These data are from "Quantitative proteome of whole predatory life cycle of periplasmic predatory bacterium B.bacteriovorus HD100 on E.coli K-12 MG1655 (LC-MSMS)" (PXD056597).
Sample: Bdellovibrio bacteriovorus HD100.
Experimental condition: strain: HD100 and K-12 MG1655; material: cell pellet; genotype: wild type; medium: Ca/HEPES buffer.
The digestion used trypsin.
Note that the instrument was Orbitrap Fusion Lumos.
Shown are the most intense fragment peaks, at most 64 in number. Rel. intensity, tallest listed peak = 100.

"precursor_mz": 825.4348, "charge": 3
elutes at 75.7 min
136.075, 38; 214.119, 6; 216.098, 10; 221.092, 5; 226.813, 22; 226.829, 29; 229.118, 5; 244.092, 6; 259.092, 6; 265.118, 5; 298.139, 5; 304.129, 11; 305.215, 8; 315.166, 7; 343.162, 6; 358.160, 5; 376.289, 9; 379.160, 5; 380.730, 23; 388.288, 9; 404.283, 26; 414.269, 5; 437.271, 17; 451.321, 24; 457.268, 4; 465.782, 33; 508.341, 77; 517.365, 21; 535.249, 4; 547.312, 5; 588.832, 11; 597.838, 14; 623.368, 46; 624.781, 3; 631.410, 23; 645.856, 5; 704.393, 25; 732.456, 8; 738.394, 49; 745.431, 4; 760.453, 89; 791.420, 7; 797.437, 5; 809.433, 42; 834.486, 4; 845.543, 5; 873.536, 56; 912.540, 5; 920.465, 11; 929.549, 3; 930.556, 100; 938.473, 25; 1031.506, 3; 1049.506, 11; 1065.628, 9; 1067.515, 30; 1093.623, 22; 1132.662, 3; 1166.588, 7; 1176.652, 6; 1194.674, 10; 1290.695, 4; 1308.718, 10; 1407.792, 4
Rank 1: [TMTpro]-VLNELGYTNVEEADDGK[TMTpro]
Chance of being right: 99%
Modified residues: a TMTpro tag on the N-terminus and a TMTpro tag on K17; Molecular formula: C95[13C]14H174N22[15N]4O38; Theoretical neutral mass: 2473.2833 Da; Explained intensity: 77%; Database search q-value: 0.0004; Protein match: Chemotaxis protein CheY (cheY, Q6MM23); Taxon: Bdellovibrio bacteriovorus; Precursor neutral mass: 2473.283 Da; Residues the ladder does not order: none
Fragment annotation: y1 at 451.32, y2 at 508.34, y3 at 623.37, y4 at 738.39, y5 at 809.43, y6 at 938.47, y7 at 1067.52, y8 at 1166.59, b1 at 404.28, b2 at 517.37, b3 at 631.41, b4 at 760.45, b5 at 873.54, b6 at 930.56, b7 at 1093.62, b8 at 1194.67, b9 at 1308.72, b10 at 1407.79, y5-H2O at 791.42, y6-H2O at 920.47, y7-H2O at 1049.51, b6-H2O at 912.54, b8-H2O at 1176.65, b9-H2O at 1290.70, a1 at 376.29, a4 at 732.46, a5 at 845.54, a7 at 1065.63, int. NV at 214.12, int. TN at 216.10, int. GY at 221.09, int. VE at 229.12, int. NE at 244.09, int. EE at 259.09, int. YT at 265.12, int. TNV at 315.17, int. NVE at 343.16, int. VEE at 358.16, int. YTN at 379.16, imm(Y) at 136.08, cleaved tag at 305.22